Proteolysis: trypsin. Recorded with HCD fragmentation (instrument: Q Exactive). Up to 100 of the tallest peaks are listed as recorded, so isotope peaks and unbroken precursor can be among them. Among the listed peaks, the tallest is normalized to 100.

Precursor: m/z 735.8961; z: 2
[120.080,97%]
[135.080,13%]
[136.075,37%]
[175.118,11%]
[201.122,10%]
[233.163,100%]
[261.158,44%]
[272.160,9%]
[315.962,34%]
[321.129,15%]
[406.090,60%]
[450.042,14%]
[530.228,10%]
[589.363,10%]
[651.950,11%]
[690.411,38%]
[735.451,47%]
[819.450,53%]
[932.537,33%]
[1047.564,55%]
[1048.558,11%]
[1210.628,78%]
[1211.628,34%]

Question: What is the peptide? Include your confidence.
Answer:
  FLYDLETTLLSR | 0.99

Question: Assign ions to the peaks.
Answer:
120.080: imm(F)
136.075: imm(Y)
175.118: y1
201.122: LS internal
233.163: a2
261.158: b2
589.363: y5
690.411: y6
819.450: y7
932.537: y8
1047.564: y9
1048.558: y9 M+1
1210.628: y10
1211.628: y10 M+1

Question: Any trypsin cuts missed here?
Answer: No missed cleavages.

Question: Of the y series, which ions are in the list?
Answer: y1, y5, y6, y7, y8, y9 and y10.

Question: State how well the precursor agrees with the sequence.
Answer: A theoretical m/z of 735.8956 puts the error at +0.7 ppm.